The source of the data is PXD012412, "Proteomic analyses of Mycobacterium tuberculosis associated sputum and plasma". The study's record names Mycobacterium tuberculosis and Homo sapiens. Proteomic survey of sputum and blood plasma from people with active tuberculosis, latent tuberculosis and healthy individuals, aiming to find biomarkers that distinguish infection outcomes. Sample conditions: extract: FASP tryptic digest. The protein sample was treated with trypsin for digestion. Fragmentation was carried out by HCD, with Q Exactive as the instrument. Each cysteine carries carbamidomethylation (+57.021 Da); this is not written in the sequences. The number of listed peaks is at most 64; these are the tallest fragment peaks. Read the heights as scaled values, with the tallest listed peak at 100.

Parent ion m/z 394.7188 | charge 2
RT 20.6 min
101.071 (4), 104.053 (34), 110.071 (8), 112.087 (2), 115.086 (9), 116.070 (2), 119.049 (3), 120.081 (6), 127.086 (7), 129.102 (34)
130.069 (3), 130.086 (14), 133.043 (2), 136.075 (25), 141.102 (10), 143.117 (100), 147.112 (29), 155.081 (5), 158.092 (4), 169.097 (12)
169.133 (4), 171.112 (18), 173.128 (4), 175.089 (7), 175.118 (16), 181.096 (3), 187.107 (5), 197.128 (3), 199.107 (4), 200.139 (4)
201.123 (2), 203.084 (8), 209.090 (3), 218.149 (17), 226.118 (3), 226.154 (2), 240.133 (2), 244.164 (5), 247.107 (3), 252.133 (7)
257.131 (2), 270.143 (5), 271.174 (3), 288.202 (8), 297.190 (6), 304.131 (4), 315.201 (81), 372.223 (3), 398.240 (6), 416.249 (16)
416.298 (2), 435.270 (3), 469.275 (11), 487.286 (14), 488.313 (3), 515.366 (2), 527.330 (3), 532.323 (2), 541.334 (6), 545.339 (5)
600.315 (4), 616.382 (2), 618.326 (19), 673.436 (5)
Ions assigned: 147.11 y1 | 218.15 y2 | 315.20 y3 | 416.25 y4 | 487.29 y5 | 618.33 y6 | 171.11 b2 | 129.10 y1-H2O | 130.09 y1-NH3 | 200.14 y2-H2O | 201.12 y2-NH3 | 297.19 y3-H2O | 398.24 y4-H2O | 469.28 y5-H2O | 600.32 y6-H2O | 143.12 a2 | 141.10 int. PA-CO | 169.10 int. PA | 175.09 int. MA-CO | 181.10 int. TP-H2O | 199.11 int. TP | 203.08 int. MA | 252.13 int. ATP-H2O | 270.14 int. ATP | 304.13 int. MAT | 104.05 Imm-M
Candidate sequences: {"GLMATPAK": "99%"}
Matched intensity: 72%
Bond coverage: 6 of 7
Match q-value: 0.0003